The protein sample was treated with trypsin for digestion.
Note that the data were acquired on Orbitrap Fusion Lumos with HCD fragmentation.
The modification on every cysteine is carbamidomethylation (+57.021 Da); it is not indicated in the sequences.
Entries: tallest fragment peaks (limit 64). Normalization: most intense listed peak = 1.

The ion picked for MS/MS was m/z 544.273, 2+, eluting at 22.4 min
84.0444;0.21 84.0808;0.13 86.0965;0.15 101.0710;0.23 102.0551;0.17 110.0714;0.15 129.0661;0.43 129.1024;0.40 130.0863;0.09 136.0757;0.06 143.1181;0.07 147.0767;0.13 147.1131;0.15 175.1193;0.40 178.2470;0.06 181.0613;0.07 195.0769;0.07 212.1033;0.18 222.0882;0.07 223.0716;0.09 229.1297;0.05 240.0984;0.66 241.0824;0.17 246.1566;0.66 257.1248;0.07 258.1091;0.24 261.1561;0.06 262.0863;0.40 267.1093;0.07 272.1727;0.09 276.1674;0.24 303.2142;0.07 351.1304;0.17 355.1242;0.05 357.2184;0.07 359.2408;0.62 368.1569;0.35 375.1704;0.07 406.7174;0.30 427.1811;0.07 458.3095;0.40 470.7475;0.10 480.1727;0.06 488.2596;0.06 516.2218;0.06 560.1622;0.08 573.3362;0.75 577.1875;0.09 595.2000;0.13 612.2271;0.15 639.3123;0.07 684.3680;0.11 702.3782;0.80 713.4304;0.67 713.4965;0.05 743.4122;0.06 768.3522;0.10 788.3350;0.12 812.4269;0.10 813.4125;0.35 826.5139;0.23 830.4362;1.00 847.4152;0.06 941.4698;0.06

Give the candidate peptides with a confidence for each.
EQQEDVIAR 99%

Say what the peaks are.
830.4362 = y7, 702.3782 = y6, 573.3362 = y5, 246.1566 = y2, 240.0984 = b2-H2O, 359.2408 = y3, 458.3095 = y4, 175.1193 = y1, 368.1569 = b3-H2O, 813.4125 = y7-NH3, 406.7174 = y7-H2O^2, 258.1091 = b2, 101.0710 = imm(Q), 84.0444 = imm(E-H2O), 102.0551 = a1, 241.0824 = b2-NH3, 612.2271 = b5-H2O, 86.0965 = imm(L/I), 684.3680 = y6-H2O, 470.7475 = y8-H2O^2, 812.4269 = y7-H2O, 257.1248 = int(QQ), 941.4698 = y8-NH3, 229.1297 = y2-NH3

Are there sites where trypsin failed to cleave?
Zero missed sites.

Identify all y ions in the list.
y1, y2, y3, y4, y5, y6 and y7.

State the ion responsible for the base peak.
At m/z 830.4362 the ion is y7, which denotes the last 7 residues (QEDVIAR), charge 1+.

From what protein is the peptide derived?
Formate acetyltransferase (pflB, A0A2G8I7X0), residues 734 to 742; number of other genes with the same peptide: 2.